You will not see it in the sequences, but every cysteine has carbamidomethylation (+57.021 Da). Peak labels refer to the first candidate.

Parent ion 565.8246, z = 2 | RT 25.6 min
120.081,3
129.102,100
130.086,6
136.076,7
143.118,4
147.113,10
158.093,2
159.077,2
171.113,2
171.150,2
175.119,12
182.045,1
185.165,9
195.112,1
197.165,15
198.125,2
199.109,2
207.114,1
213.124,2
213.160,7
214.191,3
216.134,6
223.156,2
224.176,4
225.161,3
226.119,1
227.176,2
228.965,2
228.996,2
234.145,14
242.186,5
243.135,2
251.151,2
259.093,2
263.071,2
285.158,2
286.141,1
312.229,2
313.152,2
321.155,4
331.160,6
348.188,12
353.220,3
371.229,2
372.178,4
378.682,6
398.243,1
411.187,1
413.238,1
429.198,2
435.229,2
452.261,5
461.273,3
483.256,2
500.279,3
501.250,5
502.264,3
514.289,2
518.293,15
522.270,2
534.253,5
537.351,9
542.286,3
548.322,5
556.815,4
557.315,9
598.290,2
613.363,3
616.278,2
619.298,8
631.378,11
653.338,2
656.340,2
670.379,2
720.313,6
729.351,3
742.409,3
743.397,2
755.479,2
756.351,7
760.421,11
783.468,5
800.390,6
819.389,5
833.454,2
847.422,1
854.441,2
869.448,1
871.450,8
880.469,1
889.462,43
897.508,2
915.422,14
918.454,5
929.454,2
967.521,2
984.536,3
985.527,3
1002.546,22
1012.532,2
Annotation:
y1: 147.113
y2: 234.145
y3: 348.188
y4: 461.273
y5: 518.293
y6: 631.378
y7: 760.421
y8: 889.462
y9: 1002.546
b2: 242.186
b3: 371.229
b5: 613.363
b6: 670.379
b7: 783.468
b8: 897.508
b9: 984.536
y1-H2O: 129.102
y1-NH3: 130.086
y2-H2O: 216.134
y3-NH3: 331.160
y7-H2O: 742.409
y7-NH3: 743.397
y8-H2O: 871.450
y9-NH3: 985.527
b2-H2O: 224.176
b2-NH3: 225.161
b3-H2O: 353.220
b8-NH3: 880.469
b9-NH3: 967.521
a2: 214.191
prec-H2O(2+): 556.815
prec-NH3(2+): 557.315
internal LG-CO: 143.118
internal LG: 171.113
internal IE: 243.135
internal EE: 259.093
internal GLN: 285.158
internal IEE: 372.178
internal LGLN: 398.243
internal ELGL: 413.238
internal EELG: 429.198
Putative peptide: KIEELGLNSK
Conf.: firm
Modified residues: none
Calculated monoisotopic mass: 1129.6343 Da
Observed mass: 1129.635 Da

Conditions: Sample details: organism: Metallosphaera javensis; material: whole cells; treatment: none (host monoculture). Protease for the digest: trypsin. MS/MS on Orbitrap Exploris 480, fragmentation by HCD.